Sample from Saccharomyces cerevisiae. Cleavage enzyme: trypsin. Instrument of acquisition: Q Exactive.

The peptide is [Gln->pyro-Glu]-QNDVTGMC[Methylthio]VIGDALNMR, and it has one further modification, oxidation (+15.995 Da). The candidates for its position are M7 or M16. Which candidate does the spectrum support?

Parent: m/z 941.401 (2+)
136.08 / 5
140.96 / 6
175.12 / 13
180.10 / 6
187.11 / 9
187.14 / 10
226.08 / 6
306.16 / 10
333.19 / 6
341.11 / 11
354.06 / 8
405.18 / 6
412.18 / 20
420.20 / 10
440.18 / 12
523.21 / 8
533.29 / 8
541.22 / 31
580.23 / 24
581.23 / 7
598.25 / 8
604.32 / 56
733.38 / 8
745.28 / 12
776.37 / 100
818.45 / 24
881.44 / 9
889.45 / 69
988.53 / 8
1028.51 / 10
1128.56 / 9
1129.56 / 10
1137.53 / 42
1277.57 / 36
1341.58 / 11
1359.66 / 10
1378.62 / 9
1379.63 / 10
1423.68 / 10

A modification at M7 accounts for y5 at 604.32, y7 at 776.37 and y8 at 889.45, whereas one at M16 does not. It sits on M7: [Gln->pyro-Glu]-QNDVTGM[Oxidation]C[Methylthio]VIGDALNMR.

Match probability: 99%
Marked peaks: y1 at 175.12, y2 at 306.16, y3 at 420.20, y5 at 604.32, y7 at 776.37, y8 at 889.45, y9 at 988.53, y10 at 1137.53, y12 at 1341.58, b2 at 226.08, b3 at 341.11, b4 at 440.18, b5 at 541.22, b6 at 598.25, b7 at 745.28, y12-64 at 1277.57, y13-64 at 1378.62, b5-18 at 523.21, b6-18 at 580.23, b6-17 at 581.23, a4 at 412.18, int. GM[Oxidation]C[Methylthio] at 354.06, int. VTGM[Oxidation] at 405.18, y13-64 iso1 at 1379.63